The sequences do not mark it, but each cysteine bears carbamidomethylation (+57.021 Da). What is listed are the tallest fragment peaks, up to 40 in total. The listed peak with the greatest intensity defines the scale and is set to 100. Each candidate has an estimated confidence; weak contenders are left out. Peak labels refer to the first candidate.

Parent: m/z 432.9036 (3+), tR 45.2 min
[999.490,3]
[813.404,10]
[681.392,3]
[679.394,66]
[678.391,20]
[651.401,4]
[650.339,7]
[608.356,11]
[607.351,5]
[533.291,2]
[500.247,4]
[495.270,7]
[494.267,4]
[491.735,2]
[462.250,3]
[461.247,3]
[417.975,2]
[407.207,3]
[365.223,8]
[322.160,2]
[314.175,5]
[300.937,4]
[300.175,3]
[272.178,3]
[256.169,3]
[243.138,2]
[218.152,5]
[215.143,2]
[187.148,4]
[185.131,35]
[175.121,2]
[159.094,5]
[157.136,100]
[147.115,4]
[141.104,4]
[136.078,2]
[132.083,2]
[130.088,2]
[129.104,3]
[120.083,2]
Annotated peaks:
y1 +R 175.12
y5 650.34
y6 +Y 813.40
y6²⁺ 407.21
y7 +W 999.49
y7²⁺ 500.25
b2 +LA 185.13
y7-NH3²⁺ 491.74
a2 157.14
int LW-CO 272.18
int LW 300.18
imm Y 136.08
imm W 159.09
First choice: LALWYSEMKR (prob. 99%)
Monoisotopic mass: 1295.6696 Da | Explained intensity: 50% | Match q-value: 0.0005
Likely also present: AIALEFAK, charge 2, m/z 431.76; its peaks: y1 147.12, y2 218.15, b3 256.17, y3 365.22, y4 494.27, y5 607.35, y6 678.39

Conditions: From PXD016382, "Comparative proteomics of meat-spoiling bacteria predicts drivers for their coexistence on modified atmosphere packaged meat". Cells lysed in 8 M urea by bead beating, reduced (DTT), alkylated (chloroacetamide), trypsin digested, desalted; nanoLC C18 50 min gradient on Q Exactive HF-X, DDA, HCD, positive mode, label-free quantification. Conditions of this sample: material: bacterial cells; medium: meat simulation medium; time: exponential growth phase. Proteins were proteolysed with trypsin. Acquired on Q Exactive HF-X with HCD.